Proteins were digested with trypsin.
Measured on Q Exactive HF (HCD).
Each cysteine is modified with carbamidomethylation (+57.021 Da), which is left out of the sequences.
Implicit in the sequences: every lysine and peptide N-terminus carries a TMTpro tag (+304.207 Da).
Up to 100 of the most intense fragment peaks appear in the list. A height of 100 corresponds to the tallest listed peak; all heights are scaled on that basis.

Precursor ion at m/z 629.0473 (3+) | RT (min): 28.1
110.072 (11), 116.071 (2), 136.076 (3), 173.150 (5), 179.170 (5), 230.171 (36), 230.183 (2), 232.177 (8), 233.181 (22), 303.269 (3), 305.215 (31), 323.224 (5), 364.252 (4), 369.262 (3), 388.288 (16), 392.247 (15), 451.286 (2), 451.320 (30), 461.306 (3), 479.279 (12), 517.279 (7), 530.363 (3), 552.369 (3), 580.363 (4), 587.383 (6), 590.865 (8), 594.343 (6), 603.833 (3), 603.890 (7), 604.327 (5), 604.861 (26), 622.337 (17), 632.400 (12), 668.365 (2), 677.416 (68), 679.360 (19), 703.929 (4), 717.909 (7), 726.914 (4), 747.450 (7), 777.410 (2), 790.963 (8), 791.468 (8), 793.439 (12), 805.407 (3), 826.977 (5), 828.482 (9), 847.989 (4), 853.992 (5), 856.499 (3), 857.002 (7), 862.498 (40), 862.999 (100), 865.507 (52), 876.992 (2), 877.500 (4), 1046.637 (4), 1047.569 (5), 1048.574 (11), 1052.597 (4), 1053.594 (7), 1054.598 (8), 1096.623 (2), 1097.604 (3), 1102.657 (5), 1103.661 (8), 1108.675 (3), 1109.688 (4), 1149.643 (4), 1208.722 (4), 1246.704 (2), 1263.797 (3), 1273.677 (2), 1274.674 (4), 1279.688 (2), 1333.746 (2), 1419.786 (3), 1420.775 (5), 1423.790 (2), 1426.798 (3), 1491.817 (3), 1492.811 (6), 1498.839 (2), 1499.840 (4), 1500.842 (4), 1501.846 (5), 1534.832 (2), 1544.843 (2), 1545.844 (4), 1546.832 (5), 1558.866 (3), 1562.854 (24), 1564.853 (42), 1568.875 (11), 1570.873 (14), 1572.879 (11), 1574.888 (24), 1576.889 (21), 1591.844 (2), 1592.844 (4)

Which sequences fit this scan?
SSE[Methyl]GPKPEK (fairly high)

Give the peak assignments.
- 451.32: y1
- 580.36: y2
- 677.42: y3
- 603.89: y5^2
- 1263.80: y6
- 632.40: y6^2
- 703.93: y7^2
- 747.45: y8^2
- 392.25: b1
- 479.28: b2
- 622.34: b3
- 679.36: b4
- 1208.72: b6
- 604.86: b6^2
- 717.91: b8^2
- 604.33: b3-H2O
- 364.25: a1
- 451.29: a2
- 594.34: a3
- 587.38: internal GPK
- 305.22: whole tag

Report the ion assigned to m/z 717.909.
At m/z 717.909: b8^2, corresponding to the first 8 residues (SSEGPKPE), charge 2+.

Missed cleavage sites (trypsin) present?
None present.

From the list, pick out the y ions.
y1, y2, y3, y5, y6, y7 and y8.